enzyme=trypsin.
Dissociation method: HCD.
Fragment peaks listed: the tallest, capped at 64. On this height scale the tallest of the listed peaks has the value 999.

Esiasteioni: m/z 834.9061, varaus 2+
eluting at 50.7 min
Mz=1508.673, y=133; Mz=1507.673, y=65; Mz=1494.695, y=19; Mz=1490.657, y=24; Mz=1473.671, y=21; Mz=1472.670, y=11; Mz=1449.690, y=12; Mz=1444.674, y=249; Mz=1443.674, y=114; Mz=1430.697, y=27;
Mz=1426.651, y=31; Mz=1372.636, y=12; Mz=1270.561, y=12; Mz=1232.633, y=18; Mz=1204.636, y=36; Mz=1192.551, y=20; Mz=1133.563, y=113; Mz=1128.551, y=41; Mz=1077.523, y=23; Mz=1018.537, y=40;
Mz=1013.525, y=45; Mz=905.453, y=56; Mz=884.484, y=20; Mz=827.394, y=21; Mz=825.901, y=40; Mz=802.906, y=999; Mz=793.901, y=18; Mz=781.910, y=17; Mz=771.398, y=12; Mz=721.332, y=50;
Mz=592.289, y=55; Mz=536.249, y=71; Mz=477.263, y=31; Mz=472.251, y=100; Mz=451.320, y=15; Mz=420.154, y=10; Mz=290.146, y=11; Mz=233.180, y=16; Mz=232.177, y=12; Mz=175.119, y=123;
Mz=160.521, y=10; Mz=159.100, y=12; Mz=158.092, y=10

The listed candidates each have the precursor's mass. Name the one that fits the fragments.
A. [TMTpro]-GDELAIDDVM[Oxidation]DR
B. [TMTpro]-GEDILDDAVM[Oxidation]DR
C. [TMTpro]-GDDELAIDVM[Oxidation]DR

Best fit: C

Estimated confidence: firm, 99%
What each peak is: {"y1-NH3": 158.092, "y1": 175.119, "y2": 290.146, "y3-NH3": 420.154, "y4-CH4SO": 472.251, "b2": 477.263, "y4": 536.249, "b3": 592.289, "b4": 721.332, "y7-CH4SO": 771.398, "prec-CH4SO++": 802.906, "prec-H2O++": 825.901, "y8-CH4SO": 884.484, "b6": 905.453, "y9-CH4SO": 1013.525, "b7": 1018.537, "y9": 1077.523, "y10-CH4SO": 1128.551, "b8": 1133.563, "y10": 1192.551, "a9": 1204.636, "b9": 1232.633, "b11-CH4SO": 1430.697, "b11": 1494.695}